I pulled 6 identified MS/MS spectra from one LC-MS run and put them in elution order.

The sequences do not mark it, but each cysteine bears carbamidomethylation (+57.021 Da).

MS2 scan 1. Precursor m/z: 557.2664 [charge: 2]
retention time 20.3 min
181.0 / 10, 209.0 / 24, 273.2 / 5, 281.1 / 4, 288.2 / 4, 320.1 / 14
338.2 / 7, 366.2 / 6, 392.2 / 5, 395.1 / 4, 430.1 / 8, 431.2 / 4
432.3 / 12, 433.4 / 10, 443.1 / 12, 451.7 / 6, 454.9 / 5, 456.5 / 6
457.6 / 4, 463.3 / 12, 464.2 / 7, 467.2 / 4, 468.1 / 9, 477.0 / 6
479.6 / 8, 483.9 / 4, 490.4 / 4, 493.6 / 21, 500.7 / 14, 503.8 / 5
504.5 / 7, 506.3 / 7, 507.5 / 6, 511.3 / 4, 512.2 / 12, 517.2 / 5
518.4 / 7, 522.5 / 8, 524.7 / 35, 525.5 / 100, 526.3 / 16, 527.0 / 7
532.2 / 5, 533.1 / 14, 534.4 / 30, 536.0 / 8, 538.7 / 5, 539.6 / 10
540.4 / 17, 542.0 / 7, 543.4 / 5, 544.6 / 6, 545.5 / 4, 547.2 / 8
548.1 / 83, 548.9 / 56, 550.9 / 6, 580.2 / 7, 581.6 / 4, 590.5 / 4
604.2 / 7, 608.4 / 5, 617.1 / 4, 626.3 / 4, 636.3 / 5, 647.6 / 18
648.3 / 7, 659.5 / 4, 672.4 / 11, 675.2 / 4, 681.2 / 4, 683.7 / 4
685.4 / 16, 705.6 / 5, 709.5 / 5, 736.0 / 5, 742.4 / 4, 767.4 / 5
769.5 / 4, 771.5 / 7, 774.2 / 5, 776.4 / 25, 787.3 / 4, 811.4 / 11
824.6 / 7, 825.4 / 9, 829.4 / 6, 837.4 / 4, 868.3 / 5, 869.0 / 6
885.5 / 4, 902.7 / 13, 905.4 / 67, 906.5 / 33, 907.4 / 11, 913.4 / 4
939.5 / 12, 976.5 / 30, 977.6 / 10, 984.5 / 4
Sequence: HAEELACGAR
Reliability: 99%
Peak assignments: 209.0 is b(2), 320.1 is b(3)-H2O, 338.2 is b(3), 463.3 is y(4), 467.2 is b(4), 517.2 is y(5)-NH3, 534.4 is y(5), 548.1 is precursor-H2O++, 776.4 is y(7), 811.4 is b(7), 905.4 is y(8), 906.5 is y(8) iso1, 939.5 is b(9), 976.5 is y(9), 977.6 is y(9) iso1

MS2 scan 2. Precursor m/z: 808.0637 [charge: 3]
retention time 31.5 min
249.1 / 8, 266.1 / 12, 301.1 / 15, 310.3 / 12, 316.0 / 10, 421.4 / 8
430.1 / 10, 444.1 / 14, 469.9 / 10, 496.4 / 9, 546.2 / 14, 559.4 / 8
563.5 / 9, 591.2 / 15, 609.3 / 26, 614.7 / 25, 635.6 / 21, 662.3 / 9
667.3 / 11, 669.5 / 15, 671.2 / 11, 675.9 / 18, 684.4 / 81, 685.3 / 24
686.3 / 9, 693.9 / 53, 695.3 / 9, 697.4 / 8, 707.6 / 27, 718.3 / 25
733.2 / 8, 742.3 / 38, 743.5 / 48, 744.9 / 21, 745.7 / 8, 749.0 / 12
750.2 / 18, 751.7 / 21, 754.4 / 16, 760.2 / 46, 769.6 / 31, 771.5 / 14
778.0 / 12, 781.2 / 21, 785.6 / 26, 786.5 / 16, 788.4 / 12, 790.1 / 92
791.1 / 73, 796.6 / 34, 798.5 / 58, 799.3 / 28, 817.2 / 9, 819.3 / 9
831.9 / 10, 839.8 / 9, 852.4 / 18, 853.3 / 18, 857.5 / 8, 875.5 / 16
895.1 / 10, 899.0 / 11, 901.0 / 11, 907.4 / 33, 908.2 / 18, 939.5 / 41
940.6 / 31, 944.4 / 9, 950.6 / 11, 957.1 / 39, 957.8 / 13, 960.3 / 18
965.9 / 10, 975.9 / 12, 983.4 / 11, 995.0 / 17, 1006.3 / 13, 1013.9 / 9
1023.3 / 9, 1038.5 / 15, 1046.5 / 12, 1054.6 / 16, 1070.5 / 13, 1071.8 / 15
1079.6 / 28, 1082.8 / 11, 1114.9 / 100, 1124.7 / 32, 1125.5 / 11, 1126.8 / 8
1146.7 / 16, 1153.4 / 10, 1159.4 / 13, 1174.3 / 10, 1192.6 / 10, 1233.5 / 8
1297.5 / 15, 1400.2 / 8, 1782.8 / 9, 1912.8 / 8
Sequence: GHALMVHAGGDNHADSPAPLGGGGAR
Reliability: 90%
Peak assignments: 249.1 is b(3)-NH3, 266.1 is b(3), 421.4 is y(14)+++, 563.5 is y(13)++, 609.3 is b(6), 667.3 is y(8)-NH3, 669.5 is b(21)+++, 684.4 is y(8), 685.3 is y(8) iso1, 707.6 is b(23)+++, 742.3 is b(15)++, 743.5 is y(24)+++, 750.2 is b(25)+++, 817.2 is b(8), 852.4 is y(10), 907.4 is y(20)++, 939.5 is y(11), 940.6 is y(11) iso1, 957.1 is y(21)++, 965.9 is b(20)-H2O++, 1046.5 is b(11), 1054.6 is y(12), 1114.9 is y(24)++, 1124.7 is b(25)++, 1297.5 is b(13), 1912.8 is y(21)

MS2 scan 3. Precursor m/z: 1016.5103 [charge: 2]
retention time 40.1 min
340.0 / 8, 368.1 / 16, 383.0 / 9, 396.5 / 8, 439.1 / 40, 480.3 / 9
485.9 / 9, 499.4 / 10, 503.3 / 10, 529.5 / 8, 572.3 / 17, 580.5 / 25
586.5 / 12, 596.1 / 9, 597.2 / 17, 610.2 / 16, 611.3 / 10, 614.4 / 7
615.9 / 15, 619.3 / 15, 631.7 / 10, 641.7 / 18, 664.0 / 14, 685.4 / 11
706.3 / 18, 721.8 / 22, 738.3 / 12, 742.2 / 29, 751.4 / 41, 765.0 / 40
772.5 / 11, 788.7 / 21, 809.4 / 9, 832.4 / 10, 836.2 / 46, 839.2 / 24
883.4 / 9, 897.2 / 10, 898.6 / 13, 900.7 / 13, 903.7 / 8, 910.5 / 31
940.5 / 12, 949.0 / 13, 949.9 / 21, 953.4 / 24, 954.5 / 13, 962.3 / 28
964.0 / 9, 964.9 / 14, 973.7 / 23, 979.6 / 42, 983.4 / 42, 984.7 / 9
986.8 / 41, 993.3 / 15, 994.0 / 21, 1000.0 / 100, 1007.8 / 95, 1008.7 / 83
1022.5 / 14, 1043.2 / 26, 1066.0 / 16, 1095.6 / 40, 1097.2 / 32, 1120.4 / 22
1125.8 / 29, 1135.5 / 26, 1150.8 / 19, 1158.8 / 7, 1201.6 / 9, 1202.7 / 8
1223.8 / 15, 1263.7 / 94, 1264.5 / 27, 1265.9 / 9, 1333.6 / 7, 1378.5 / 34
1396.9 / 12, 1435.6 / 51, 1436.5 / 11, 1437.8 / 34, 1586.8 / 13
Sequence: QGAQVIGDKYYAQTGYNR
Reliability: 90%
Peak assignments: 368.1 is b(4)-NH3, 597.2 is b(6), 610.2 is y(5), 738.3 is y(6), 751.4 is b(8)-H2O, 809.4 is y(7), 1007.8 is precursor-H2O++, 1135.5 is y(9), 1223.8 is b(11), 1263.7 is y(10), 1378.5 is y(11), 1435.6 is y(12), 1436.5 is y(12) iso1

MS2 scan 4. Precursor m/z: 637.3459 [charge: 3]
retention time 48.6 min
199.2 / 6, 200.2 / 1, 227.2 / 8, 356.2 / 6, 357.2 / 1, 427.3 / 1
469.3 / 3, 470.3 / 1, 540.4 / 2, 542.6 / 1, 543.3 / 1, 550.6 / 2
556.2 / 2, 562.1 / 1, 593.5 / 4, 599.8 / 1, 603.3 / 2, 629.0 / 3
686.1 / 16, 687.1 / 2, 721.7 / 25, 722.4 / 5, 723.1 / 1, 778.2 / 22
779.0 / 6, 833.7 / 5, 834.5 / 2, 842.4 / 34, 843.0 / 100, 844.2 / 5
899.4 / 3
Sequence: LIEIANATGADAISHGATGK
Reliability: 90%
Peak assignments: 199.2 is a(2), 227.2 is b(2), 356.2 is b(3), 357.2 is b(3) iso1, 469.3 is b(4), 470.3 is b(4) iso1, 540.4 is b(5), 593.5 is y(13)++, 629.0 is y(14)++, 686.1 is y(15)++, 721.7 is y(16)++, 778.2 is y(17)++, 842.4 is y(18)++, 899.4 is y(19)++

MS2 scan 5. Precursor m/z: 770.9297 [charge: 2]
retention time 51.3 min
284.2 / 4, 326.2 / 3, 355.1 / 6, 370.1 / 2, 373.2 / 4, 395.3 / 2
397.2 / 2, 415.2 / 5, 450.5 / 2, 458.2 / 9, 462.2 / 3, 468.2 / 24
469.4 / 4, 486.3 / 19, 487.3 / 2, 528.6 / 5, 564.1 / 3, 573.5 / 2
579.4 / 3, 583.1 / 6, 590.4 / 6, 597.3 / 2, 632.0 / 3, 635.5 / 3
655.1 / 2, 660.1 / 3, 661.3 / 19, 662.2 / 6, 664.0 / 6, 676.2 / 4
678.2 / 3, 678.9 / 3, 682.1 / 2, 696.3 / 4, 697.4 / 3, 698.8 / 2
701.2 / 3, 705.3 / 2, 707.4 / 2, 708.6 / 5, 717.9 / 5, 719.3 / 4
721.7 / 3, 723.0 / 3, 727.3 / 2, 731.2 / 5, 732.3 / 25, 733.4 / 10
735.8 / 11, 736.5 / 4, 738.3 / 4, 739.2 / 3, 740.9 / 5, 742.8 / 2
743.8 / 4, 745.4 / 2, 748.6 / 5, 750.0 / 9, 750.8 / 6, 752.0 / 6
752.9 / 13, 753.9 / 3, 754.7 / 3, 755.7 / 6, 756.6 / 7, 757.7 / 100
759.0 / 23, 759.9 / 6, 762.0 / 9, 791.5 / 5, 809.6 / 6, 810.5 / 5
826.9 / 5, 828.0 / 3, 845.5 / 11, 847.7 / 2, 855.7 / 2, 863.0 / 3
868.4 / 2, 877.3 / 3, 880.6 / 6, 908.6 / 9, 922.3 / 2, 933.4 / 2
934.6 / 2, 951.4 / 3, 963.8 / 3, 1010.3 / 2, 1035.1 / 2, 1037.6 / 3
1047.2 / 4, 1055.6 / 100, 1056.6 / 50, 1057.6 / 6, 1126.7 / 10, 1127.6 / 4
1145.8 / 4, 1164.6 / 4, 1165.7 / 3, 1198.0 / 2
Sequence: LTEAAPLIAAQESAR
Reliability: 99%
Peak assignments: 326.2 is b(3)-H2O, 397.2 is b(4)-H2O, 415.2 is b(4), 458.2 is a(5), 462.2 is y(4), 468.2 is b(5)-H2O, 469.4 is b(5)-H2O iso1, 486.3 is b(5), 487.3 is b(5) iso1, 590.4 is y(5), 661.3 is y(6), 662.2 is y(6) iso1, 732.3 is y(7), 733.4 is y(7) iso1, 762.0 is precursor-H2O++, 791.5 is b(8)-H2O, 809.6 is b(8), 845.5 is y(8), 880.6 is b(9), 1037.6 is y(10)-H2O, 1055.6 is y(10), 1056.6 is y(10) iso1, 1126.7 is y(11), 1127.6 is y(11) iso1

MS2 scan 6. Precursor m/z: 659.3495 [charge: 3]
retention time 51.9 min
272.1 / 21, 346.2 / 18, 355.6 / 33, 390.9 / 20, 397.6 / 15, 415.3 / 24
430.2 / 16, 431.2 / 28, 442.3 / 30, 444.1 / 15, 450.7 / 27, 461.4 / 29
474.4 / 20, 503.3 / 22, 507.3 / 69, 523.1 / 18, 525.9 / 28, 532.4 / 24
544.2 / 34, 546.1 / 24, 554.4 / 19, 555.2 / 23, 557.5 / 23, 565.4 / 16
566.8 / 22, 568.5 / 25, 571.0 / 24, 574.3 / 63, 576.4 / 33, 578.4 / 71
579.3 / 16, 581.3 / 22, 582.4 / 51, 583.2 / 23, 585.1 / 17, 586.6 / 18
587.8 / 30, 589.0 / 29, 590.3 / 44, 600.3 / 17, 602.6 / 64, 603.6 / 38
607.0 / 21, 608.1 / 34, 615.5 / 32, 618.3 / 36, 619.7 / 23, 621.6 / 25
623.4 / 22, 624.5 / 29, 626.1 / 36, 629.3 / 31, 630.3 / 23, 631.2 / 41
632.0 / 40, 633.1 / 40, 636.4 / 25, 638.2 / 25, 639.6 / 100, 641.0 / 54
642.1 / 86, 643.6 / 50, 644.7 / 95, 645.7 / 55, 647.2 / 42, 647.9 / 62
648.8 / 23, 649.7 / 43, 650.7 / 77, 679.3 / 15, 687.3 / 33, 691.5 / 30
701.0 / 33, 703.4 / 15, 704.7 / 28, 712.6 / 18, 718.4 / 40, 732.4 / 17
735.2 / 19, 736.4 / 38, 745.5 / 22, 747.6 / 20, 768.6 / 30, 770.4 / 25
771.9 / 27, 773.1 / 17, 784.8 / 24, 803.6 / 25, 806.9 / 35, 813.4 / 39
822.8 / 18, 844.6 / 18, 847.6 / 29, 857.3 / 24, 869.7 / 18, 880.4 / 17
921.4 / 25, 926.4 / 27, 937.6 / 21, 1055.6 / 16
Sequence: HNDRWLVELNQEAVPR
Reliability: 99%
Peak assignments: 272.1 is y(2), 442.3 is y(4), 461.4 is b(7)++, 525.9 is b(8)++, 582.4 is b(9)++, 639.6 is b(10)++, 703.4 is b(11)++, 803.6 is b(13)++, 813.4 is y(7), 921.4 is b(7), 926.4 is y(8), 1055.6 is y(9)

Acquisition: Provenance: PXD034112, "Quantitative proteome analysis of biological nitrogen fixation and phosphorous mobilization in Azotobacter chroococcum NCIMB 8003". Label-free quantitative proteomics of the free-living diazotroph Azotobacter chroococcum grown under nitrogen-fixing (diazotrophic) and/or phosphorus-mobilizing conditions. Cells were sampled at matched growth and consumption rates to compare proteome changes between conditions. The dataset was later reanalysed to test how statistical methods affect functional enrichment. Cells washed in phosphate buffer, sonicated, proteins precipitated with 2D Clean-Up kit, resuspended in urea buffer; label-free LC-MS/MS on Orbitrap Fusion. The sample: organism: Azotobacter chroococcum; strain: NCIMB 8003; material: cells. Peptides were produced with trypsin as the protease. Fragmentation: CID; instrument: Orbitrap Fusion. Fragments were measured at unit resolution, so match them within 0.5 m/z.